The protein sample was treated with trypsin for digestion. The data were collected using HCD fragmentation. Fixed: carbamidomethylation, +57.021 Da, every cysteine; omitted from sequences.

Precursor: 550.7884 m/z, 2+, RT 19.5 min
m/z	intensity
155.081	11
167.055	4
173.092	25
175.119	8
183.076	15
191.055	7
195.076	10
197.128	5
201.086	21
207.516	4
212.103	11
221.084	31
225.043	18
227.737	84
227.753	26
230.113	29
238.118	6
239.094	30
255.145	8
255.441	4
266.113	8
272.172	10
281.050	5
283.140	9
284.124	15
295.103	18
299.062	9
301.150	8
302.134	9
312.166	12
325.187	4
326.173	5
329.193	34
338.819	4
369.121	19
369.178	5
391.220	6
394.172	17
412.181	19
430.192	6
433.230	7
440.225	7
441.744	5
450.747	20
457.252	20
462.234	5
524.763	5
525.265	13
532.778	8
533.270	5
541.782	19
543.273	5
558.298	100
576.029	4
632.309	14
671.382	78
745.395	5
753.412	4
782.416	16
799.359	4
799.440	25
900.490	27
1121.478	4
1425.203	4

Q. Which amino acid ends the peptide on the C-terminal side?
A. R (arginine).

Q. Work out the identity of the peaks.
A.
175.119 → y1 +R
272.172 → y2 +P
329.193 → y3 +G
457.252 → y4 +Q
558.298 → y5 +T
671.382 → y6 +I
799.440 → y7 +Q
900.490 → y8 +T
450.747 → y8++
201.086 → b2 +EA
302.134 → b3 +T
430.192 → b4 +Q
543.273 → b5 +I
255.145 → y2-NH3
312.166 → y3-NH3
440.225 → y4-NH3
782.416 → y7-NH3
391.220 → y7-H2O++
441.744 → y8-H2O++
183.076 → b2-H2O
284.124 → b3-H2O
412.181 → b4-H2O
525.265 → b5-H2O
173.092 → a2
541.782 → prec-H2O++
155.081 → internal-GP
212.103 → internal-TQ-H2O
230.113 → internal-TQ
283.140 → internal-QGP
301.150 → internal-ATQ

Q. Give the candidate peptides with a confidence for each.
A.
1. EATQITQGPR | 0.99

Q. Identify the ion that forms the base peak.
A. m/z: 558.298 | Ion: y5 | Description: the last 5 residues (TQGPR), charge 1+